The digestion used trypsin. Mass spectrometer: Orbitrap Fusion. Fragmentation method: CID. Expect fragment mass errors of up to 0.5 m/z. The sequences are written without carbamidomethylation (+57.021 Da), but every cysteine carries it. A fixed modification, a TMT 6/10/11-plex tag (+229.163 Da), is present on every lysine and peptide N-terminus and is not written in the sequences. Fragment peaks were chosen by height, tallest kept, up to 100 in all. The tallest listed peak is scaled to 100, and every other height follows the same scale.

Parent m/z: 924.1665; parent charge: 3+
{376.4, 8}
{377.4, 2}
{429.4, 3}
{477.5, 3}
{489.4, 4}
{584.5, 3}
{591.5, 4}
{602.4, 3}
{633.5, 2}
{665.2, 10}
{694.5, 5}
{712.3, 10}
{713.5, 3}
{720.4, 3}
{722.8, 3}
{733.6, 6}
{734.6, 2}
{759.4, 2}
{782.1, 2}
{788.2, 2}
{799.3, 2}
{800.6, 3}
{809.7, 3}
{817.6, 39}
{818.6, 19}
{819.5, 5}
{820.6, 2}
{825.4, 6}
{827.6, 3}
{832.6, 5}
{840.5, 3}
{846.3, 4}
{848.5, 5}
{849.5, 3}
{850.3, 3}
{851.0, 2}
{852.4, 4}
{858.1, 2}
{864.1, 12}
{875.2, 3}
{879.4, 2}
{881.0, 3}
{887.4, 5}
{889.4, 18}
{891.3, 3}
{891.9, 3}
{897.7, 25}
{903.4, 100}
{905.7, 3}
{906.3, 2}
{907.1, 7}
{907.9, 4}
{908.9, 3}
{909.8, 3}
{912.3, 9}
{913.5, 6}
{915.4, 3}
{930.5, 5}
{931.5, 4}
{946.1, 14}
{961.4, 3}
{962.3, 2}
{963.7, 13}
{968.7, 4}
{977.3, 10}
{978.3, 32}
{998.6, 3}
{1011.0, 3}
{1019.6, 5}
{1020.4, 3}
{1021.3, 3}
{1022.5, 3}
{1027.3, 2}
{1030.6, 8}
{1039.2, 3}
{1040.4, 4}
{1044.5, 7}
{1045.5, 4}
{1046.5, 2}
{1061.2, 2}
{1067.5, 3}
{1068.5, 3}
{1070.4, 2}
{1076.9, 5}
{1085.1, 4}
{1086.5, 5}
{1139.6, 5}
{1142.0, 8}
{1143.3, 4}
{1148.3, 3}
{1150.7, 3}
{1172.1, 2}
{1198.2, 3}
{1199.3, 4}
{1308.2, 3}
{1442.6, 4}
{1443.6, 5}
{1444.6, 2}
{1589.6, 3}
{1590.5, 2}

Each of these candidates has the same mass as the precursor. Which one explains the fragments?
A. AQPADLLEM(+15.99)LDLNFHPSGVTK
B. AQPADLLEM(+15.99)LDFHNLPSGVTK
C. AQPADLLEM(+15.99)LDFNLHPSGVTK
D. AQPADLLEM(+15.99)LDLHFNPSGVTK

The answer is AQPADLLEM(+15.99)LDFHNLPSGVTK, option B.

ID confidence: confident, 99%
Fragment annotation: 817.6: y6+, 818.6: y6+ iso1, 864.1: b13++, 977.3: b15++, 665.2: y10++, 712.3: b5+, 376.4: y1+, 1044.5: y8+, 825.4: b6+, 930.5: y7+, 1443.6: y11+, 1045.5: y8+ iso1, 1067.5: b8+, 720.4: y5+, 633.5: y4+, 1444.6: y11+ iso1, 377.4: y1+ iso1